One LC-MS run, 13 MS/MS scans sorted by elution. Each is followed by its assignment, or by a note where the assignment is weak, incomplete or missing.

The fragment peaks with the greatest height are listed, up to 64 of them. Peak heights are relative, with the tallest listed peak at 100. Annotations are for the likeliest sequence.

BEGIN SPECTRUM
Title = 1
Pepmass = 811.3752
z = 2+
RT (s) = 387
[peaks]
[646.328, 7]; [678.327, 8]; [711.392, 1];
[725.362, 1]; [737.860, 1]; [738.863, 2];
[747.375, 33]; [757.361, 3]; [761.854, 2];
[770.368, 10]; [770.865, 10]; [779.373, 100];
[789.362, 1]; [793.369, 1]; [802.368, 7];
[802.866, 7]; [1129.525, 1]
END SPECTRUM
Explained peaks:
b7 711.392
b12 2+ 678.327
y10-CH4SO 1129.525
prec-CH4SO 2+ 779.373
prec-H2O 2+ 802.368
prec-NH3 2+ 802.866
Suggested sequence: GRNTPGKPM[Oxidation]REDTM[Oxidation]
Certainty: 60%

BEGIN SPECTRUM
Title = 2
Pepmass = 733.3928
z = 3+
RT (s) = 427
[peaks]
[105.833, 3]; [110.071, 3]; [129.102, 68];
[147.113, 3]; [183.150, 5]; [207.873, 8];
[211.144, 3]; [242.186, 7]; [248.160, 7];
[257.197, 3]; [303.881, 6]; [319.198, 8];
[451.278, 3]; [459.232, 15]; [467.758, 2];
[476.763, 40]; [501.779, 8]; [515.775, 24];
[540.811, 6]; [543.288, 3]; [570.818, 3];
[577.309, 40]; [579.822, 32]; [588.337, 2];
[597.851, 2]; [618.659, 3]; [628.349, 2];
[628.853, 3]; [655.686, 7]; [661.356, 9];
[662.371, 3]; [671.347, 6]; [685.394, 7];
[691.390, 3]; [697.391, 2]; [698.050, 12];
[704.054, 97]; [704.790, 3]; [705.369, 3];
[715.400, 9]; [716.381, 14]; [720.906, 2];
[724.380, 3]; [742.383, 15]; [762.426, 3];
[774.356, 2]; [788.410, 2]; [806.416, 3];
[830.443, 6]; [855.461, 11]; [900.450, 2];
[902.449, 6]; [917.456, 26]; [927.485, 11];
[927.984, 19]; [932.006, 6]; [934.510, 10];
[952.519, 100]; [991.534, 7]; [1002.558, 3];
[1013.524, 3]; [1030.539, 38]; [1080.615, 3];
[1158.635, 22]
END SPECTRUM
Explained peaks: no assignments
Suggested sequence: none found

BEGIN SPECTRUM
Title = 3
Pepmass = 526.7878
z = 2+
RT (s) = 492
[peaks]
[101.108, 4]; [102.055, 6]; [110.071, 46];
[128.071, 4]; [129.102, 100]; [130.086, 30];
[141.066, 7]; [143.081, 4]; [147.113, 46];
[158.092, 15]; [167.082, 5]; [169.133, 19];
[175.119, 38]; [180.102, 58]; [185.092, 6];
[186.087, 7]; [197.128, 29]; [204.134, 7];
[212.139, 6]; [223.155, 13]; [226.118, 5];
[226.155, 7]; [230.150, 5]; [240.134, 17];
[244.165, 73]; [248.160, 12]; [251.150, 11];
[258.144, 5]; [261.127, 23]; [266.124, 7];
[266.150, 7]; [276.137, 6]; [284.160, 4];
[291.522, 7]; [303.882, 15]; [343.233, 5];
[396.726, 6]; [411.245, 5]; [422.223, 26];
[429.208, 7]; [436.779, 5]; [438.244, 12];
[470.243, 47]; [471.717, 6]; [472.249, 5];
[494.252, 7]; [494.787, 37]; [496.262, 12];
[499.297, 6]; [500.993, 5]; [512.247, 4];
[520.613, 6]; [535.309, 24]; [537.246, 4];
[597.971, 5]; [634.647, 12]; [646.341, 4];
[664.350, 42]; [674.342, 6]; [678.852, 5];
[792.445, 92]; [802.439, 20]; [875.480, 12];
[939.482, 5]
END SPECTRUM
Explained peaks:
y1 147.113
y2 248.160
y4 422.223
y5 535.309
y6 664.350
y7 792.445
y7 2+ 396.726
y8 939.482
y8 2+ 470.243
b2 261.127
y1-H2O 129.102
y1-NH3 130.086
y2-H2O 230.150
y6-H2O 646.341
y8-CH4SO 875.480
y8-CH4SO 2+ 438.244
b2-CH4SO 197.128
prec-CH4SO 2+ 494.787
immonium K 101.108
immonium E 102.055
Suggested sequence: LM[Oxidation]KEISSTK
Certainty: 99%
Mods: oxidation on M2
Elemental formula: C44H81N11O16S
Calculated mass: 1051.5583 Da
Taxon: Homo sapiens
Residues whose order the peaks leave open: none

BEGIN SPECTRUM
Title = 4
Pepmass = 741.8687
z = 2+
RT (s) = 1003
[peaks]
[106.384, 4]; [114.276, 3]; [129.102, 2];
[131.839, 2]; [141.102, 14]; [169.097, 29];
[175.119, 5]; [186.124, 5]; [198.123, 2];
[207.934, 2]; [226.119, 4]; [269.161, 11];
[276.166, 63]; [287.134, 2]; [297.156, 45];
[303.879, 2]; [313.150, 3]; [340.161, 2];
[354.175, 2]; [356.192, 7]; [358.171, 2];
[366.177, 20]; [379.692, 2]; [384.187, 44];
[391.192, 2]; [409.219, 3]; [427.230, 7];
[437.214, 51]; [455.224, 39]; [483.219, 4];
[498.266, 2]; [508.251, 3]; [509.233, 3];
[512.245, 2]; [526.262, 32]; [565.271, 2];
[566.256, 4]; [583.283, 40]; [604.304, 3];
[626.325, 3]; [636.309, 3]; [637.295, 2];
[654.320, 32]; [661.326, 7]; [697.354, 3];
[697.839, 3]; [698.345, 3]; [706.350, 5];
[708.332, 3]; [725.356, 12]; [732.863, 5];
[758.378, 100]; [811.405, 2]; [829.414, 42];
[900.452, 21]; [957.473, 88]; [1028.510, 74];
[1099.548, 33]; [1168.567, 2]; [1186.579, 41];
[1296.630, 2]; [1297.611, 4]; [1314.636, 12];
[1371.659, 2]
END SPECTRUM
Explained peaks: no assignments
Suggested sequence: unknown

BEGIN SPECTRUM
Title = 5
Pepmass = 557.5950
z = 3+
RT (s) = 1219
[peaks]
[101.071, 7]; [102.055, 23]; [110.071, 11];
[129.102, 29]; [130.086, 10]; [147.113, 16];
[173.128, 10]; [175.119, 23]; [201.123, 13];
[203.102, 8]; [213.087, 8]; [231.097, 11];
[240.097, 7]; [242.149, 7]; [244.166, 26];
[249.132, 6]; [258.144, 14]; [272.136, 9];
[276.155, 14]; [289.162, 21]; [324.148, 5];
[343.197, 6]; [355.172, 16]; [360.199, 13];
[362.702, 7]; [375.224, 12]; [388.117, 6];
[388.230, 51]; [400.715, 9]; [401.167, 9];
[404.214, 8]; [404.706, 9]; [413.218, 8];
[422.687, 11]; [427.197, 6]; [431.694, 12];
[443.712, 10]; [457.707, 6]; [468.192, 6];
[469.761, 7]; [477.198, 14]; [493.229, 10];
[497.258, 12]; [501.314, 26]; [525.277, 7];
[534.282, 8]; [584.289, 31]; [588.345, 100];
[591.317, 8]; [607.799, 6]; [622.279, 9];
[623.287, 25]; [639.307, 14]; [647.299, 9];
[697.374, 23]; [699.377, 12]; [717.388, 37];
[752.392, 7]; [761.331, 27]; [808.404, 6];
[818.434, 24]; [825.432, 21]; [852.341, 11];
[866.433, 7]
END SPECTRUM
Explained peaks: no assignments
Suggested sequence: not identified

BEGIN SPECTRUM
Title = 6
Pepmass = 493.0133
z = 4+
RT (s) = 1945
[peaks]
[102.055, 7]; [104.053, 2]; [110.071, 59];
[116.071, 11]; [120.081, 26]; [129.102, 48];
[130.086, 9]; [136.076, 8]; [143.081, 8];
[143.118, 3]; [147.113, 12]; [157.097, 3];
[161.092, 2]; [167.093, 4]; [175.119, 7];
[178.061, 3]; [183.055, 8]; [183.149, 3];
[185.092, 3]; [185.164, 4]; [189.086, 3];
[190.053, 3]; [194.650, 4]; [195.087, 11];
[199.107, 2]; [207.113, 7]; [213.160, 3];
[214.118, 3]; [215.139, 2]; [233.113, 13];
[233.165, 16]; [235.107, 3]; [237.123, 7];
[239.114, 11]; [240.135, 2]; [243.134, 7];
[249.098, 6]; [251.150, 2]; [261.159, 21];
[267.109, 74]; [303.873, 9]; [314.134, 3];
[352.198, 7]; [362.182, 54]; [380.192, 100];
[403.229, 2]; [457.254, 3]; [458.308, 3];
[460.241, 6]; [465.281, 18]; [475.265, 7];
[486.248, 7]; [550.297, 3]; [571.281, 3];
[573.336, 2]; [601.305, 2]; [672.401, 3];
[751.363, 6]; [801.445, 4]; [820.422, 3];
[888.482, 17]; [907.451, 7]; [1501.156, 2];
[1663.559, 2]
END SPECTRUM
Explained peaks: no assignments
Suggested sequence: no confident match

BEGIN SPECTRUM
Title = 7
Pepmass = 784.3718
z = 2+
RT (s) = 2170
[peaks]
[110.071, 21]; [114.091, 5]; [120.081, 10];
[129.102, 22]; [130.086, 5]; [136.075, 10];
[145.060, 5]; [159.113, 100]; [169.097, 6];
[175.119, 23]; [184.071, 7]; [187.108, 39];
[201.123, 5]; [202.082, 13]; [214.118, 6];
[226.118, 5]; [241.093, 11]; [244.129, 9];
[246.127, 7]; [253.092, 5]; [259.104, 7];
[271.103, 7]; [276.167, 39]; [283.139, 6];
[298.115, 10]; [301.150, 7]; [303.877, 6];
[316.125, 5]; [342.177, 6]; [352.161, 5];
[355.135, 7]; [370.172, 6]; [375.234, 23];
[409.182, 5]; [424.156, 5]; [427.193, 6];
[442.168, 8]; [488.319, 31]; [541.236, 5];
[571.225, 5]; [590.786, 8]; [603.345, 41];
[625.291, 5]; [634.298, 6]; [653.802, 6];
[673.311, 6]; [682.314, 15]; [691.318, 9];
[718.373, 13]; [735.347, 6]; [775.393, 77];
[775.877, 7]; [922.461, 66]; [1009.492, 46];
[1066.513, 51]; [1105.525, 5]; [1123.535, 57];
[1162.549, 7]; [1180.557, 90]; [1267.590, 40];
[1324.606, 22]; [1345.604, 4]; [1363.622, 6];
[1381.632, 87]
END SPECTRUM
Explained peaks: no assignments
Suggested sequence: no confident match

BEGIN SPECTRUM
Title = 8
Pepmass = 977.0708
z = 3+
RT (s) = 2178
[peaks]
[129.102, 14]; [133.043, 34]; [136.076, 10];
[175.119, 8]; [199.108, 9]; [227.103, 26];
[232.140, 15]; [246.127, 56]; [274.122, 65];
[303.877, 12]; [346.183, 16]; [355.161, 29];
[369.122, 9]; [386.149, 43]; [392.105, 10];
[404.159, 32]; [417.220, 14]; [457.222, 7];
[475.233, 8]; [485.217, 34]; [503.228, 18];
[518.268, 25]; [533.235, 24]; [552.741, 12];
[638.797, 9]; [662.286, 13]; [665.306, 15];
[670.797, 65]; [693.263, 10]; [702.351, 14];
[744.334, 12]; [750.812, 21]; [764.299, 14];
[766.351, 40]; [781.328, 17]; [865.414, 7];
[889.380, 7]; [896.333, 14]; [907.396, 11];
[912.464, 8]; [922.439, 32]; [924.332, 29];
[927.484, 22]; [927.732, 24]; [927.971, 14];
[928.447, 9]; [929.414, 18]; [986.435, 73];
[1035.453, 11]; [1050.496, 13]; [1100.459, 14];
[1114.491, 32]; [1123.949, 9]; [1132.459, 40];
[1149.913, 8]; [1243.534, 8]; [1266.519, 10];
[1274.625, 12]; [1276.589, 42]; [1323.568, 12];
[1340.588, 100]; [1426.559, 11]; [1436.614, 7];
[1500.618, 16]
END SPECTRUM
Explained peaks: no assignments
Suggested sequence: unassigned

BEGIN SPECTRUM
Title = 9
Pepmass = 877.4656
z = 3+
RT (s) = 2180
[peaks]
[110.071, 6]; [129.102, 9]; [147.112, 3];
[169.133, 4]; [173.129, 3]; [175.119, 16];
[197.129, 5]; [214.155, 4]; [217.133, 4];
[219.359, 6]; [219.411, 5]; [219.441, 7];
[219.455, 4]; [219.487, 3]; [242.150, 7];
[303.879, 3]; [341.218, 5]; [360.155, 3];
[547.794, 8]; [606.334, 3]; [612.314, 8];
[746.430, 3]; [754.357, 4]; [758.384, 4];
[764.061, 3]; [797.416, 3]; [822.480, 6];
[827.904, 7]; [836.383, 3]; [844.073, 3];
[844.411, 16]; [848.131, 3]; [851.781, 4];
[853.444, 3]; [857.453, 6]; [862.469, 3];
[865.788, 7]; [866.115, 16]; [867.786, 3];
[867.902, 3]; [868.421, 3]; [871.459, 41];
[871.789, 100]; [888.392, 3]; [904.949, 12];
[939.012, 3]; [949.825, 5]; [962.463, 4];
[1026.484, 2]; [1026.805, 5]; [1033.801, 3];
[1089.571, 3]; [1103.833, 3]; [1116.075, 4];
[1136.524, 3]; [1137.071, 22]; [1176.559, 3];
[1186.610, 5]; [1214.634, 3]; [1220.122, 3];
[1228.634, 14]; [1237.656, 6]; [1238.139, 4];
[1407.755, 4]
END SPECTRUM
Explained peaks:
y1 175.119
y6 754.357
y9 2+ 547.794
y10 2+ 612.314
y15 2+ 904.949
y16 2+ 962.463
y19 3+ 764.061
b2 242.150
b3 341.218
b7 822.480
b12 1407.755
b16 2+ 939.012
b21 2+ 1228.634
y19-NH3 2+ 1137.071
y20-NH3 2+ 1186.610
b21-NH3 2+ 1220.122
a2 214.155
prec-H2O 3+ 871.459
prec-NH3 3+ 871.789
int. VP-CO 169.133
int. VP 197.129
immonium H 110.071
Suggested sequence: QLVPIRDQSLQEELARQHANER
Certainty: 90%
Mods: none
Elemental formula: C110H184N38O37
Calculated mass: 2629.3685 Da
Taxon: Homo sapiens
Residues whose order the peaks leave open: Q1-L2, P4-R6, Q8-E12, L14-R16, Q17-E21

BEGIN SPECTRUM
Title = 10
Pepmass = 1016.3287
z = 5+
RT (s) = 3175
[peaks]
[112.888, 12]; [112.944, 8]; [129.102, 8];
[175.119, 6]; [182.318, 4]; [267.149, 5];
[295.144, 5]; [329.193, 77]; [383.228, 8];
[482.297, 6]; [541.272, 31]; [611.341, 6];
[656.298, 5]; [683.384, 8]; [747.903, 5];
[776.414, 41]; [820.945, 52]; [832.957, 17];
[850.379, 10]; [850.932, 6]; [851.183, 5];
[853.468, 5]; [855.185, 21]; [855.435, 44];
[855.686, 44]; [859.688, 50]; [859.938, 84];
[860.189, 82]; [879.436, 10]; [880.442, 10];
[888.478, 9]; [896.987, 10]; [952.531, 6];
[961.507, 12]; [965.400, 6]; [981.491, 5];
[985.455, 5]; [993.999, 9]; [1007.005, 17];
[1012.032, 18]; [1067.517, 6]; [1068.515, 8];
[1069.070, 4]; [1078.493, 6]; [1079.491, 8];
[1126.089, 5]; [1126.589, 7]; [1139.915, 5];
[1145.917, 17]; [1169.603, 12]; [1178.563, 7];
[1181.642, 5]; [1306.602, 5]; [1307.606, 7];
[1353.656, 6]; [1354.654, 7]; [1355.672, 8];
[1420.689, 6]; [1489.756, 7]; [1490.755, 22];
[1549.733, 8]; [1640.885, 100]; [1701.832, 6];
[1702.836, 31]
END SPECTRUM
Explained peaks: no assignments
Suggested sequence: unassigned
Several fragments fit a peptide of similar m/z: TPLAVELEVLDGHDPDPGR, charge 2, m/z 1015.51; its peaks: y1 175.119, y3 329.193, b4 383.228, b5 482.297, y5 541.272, b6 611.341, y6 656.298, y8 850.379, b8 853.468, b9 952.531, y10 1078.493, y12 1306.602, b14 1489.756, b16 1701.832

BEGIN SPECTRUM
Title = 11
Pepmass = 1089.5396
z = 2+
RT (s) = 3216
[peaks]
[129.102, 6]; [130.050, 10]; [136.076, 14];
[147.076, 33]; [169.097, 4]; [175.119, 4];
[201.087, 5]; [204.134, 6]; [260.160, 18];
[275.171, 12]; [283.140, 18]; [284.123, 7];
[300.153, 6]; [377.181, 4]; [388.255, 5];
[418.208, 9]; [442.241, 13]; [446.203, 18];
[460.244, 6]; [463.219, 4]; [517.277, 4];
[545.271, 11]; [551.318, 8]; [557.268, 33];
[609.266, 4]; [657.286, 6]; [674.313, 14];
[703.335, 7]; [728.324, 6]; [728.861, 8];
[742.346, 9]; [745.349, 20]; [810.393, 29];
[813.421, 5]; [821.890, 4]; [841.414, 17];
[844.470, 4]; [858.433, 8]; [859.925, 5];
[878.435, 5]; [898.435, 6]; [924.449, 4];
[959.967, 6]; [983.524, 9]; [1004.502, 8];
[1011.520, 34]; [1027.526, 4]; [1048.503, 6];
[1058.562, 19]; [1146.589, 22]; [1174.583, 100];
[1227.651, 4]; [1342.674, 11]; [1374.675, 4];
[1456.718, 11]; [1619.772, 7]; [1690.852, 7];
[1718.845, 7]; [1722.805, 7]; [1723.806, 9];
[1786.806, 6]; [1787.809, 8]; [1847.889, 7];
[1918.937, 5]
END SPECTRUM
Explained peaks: no assignments
Suggested sequence: no confident match

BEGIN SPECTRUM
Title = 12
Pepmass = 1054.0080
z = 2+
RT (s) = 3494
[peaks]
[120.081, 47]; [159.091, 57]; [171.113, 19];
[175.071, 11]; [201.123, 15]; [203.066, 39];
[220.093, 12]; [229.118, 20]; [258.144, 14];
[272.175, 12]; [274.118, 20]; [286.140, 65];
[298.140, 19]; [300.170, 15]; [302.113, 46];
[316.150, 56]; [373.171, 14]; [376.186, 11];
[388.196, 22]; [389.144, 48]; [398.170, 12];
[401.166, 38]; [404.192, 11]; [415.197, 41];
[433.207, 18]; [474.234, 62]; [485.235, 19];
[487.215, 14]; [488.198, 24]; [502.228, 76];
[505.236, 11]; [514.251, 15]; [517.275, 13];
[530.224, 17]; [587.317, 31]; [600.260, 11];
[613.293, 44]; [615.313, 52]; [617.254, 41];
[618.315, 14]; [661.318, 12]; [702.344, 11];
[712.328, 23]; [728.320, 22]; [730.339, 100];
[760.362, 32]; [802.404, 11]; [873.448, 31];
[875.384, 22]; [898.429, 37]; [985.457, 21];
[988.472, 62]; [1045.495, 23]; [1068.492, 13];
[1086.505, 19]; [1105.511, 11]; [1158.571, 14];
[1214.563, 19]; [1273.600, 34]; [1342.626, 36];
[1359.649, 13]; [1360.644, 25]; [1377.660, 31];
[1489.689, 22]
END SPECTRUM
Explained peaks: no assignments
Suggested sequence: unknown

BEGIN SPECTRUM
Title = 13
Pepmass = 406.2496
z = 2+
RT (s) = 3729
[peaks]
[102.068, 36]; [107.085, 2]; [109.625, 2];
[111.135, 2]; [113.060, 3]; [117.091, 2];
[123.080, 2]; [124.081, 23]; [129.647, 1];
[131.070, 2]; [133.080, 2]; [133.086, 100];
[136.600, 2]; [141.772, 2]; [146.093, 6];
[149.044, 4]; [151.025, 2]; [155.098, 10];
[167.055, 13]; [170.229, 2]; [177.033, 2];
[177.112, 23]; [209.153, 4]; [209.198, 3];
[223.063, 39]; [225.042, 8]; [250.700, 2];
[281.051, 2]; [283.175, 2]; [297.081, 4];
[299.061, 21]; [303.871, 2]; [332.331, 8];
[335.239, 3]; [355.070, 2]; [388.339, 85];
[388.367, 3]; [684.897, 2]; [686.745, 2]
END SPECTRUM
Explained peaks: no assignments
Suggested sequence: not identified

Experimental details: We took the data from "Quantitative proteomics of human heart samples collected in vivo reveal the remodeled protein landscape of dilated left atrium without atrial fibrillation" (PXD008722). Source species: Homo sapiens. Sample conditions: material: right atrium biopsy; clinical group: mitral valve regurgitation; fraction: 1. Proteins were subjected to digestion with trypsin. The spectra come from Q Exactive, and fragmentation was by HCD.